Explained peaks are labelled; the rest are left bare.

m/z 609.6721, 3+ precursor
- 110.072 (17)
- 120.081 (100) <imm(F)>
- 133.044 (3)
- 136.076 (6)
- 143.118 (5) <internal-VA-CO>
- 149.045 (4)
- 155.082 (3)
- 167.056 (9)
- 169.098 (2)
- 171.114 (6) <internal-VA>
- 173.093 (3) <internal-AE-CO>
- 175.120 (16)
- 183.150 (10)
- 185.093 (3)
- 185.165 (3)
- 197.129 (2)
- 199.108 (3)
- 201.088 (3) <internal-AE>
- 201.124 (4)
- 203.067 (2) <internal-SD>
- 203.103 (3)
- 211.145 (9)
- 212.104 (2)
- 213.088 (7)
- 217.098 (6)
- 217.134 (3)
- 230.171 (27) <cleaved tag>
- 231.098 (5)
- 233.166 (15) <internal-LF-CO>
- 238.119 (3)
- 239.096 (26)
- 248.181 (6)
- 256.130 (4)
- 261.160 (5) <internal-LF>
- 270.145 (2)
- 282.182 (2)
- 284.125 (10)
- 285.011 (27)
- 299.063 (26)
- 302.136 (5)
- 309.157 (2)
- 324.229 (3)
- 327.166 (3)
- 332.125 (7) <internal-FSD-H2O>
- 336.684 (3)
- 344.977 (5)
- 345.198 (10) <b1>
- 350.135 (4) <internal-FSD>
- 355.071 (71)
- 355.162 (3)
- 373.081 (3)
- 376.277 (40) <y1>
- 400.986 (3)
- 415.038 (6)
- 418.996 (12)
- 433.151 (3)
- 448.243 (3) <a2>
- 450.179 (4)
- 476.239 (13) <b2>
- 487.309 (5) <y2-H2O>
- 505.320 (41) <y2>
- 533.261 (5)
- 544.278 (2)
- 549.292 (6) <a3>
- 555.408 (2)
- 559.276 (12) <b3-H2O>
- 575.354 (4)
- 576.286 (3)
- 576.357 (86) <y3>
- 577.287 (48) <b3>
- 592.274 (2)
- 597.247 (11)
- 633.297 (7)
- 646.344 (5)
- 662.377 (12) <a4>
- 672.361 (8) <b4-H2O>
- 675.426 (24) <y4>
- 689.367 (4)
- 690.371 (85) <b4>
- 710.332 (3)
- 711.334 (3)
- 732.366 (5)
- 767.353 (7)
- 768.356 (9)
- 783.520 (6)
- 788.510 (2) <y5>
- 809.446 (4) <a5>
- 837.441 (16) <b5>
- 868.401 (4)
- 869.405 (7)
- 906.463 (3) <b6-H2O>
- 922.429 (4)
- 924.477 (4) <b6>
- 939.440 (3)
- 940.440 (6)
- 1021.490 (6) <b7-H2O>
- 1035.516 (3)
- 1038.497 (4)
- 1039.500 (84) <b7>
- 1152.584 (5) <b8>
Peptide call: (tmt)-N(deam)MTLFSDLVAEK(tmt)
Estimated confidence: 99%
Alternative assignments: none found
Mods: a TMT 6/10/11-plex tag on the N-terminus, deamidation on N1 and a TMT 6/10/11-plex tag on K12; Chemical formula: C76[13C]8H137N15[15N]2O25S; Calculated monoisotopic mass: 1825.9901 Da; Taxon: Mus musculus; Observed mass: 1825.994 Da; Order taken from the database: none

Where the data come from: Origin (species): Mus musculus. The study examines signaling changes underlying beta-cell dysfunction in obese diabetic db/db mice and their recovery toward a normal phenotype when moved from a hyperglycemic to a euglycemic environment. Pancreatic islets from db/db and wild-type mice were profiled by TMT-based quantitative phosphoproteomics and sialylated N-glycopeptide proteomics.